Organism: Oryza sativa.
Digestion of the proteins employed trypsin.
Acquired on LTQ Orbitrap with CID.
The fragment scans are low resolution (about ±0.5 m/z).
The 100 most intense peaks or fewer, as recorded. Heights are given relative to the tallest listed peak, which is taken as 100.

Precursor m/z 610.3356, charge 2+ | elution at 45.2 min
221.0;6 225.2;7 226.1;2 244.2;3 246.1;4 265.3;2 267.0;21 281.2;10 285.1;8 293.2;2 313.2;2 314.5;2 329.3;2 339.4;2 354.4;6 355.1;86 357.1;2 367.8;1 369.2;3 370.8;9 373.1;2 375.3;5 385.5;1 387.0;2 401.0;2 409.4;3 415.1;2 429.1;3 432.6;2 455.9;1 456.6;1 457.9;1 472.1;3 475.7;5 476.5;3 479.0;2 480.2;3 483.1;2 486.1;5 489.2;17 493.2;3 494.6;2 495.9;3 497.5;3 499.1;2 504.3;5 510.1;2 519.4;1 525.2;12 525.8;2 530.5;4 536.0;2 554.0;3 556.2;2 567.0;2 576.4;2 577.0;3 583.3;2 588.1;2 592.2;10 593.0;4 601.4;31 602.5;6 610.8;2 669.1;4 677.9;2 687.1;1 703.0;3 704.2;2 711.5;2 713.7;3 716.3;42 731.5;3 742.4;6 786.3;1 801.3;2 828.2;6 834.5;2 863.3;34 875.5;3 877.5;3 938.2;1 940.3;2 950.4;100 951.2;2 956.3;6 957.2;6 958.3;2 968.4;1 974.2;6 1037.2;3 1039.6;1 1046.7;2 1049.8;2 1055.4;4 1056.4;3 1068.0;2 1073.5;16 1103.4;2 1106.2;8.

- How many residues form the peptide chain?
  11 residues long.

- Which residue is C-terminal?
  K (lysine).

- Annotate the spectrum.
  246.1 (y2) | 375.3 (y3) | 472.1 (y4-NH3) | 486.1 (b5-H2O) | 489.2 (y4) | 504.3 (b5) | 525.2 (y9(2+)) | 601.4 (p-H2O(2+)) | 716.3 (y6) | 863.3 (y7) | 950.4 (y8) | 951.2 (y8+i) | 956.3 (b9-H2O) | 1055.4 (b10-H2O) | 1073.5 (b10) | 1106.2 (y10)

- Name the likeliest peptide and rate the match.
  LGVSFNLNEVK (prob. 99%)

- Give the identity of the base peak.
  m/z 950.4 is y8: the last 8 residues (SFNLNEVK), charge 1+.

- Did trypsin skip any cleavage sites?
  None.

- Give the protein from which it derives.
  Probable 4-hydroxy-tetrahydrodipicolinate reductase 1, chloroplastic (DAPB1, Q67W29), residues 247 to 257.

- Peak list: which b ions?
  b5 and b10.